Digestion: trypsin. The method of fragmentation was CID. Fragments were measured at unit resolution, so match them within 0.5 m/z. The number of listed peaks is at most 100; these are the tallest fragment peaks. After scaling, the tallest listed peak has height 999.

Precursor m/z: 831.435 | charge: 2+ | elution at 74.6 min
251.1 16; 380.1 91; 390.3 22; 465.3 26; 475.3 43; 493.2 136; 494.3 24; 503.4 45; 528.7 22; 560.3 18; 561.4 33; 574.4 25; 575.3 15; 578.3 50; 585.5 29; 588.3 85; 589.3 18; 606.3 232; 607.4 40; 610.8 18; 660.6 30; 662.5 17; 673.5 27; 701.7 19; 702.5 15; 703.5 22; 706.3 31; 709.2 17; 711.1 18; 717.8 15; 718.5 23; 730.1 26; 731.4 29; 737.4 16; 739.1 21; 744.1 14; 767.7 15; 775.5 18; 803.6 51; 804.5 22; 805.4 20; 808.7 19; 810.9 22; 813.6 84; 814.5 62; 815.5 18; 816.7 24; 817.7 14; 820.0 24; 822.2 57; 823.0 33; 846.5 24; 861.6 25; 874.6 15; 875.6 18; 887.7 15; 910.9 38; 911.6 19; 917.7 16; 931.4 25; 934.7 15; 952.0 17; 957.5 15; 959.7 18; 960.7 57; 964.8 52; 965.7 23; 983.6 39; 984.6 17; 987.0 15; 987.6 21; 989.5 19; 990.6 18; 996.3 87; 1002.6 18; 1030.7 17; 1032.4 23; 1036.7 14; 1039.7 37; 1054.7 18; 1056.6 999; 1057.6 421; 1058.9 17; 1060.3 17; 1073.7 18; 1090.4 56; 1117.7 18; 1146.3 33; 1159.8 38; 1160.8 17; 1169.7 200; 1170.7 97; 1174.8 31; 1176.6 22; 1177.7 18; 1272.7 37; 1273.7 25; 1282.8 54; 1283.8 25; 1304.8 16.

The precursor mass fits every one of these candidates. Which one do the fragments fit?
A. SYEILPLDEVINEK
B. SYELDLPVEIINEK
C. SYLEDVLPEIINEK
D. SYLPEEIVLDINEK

A - SYEILPLDEVINEK. Matched fragment ions of the b and y series: 21 for A, 13 for B, 12 for C and 8 for D.

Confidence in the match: confident, 99%
Fragment matches:
380.1: b_3
390.3: y_3
465.3: a_4
475.3: b_4-18
493.2: b_4
494.3: b_4 isotope
503.4: y_4
578.3: a_5
588.3: b_5-18
589.3: b_5-18 isotope
606.3: b_5
607.4: b_5 isotope
703.5: b_6
731.4: y_6
846.5: y_7
931.4: b_8
1056.6: y_9
1057.6: y_9 isotope
1159.8: b_10
1160.8: b_10 isotope
1169.7: y_10
1170.7: y_10 isotope
1272.7: b_11
1273.7: b_11 isotope
1282.8: y_11
1283.8: y_11 isotope